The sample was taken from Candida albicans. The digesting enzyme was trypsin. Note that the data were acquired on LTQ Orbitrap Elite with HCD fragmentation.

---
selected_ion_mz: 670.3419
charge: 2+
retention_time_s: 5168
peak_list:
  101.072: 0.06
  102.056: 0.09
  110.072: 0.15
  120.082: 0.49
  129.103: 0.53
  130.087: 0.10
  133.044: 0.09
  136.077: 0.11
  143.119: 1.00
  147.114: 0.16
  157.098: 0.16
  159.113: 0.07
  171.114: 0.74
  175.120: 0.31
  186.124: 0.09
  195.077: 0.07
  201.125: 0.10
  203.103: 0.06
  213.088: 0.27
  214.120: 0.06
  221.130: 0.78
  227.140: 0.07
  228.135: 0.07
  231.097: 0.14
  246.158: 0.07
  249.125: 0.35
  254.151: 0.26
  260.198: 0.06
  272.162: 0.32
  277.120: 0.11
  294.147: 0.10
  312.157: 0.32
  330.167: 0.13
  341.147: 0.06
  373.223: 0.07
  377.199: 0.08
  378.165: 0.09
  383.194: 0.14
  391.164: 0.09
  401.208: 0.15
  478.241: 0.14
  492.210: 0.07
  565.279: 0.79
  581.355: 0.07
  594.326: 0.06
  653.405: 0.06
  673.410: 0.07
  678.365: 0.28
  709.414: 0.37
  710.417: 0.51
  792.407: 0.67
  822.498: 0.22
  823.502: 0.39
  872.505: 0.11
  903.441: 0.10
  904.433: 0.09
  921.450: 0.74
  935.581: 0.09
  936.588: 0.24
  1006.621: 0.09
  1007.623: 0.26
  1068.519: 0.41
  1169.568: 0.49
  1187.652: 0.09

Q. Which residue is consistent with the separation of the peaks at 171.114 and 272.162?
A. The gap is 101.048, which matches threonine (T), residue mass 101.048.

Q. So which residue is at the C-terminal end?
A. R (arginine).

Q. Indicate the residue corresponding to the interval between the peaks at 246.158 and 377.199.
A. Here the gap is 131.041, a match for methionine (M) with its residue mass of 131.040.

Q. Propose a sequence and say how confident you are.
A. AVTFENISTMAR
Match confidence: firm

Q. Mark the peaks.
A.
a2: 143.12
y5: 565.28
int. TF-CO: 221.13
b2: 171.11
y8: 921.45
y7: 792.41
Imm-F: 120.08
y10: 1169.57
y9: 1068.52
int. TF: 249.13
b3: 272.16
y1: 175.12
y6: 678.37
b3-H2O: 254.15
int. FE: 277.12
int. VT: 201.13
y8-H2O: 903.44
int. FEN: 391.16
int. TFE: 378.17
Imm-E: 102.06
y3: 377.20
int. NI: 228.14
y2: 246.16
int. TFEN: 492.21

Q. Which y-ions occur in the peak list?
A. y1, y2, y3, y5, y6, y7, y8, y9 and y10.

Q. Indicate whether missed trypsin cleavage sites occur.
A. Zero missed sites.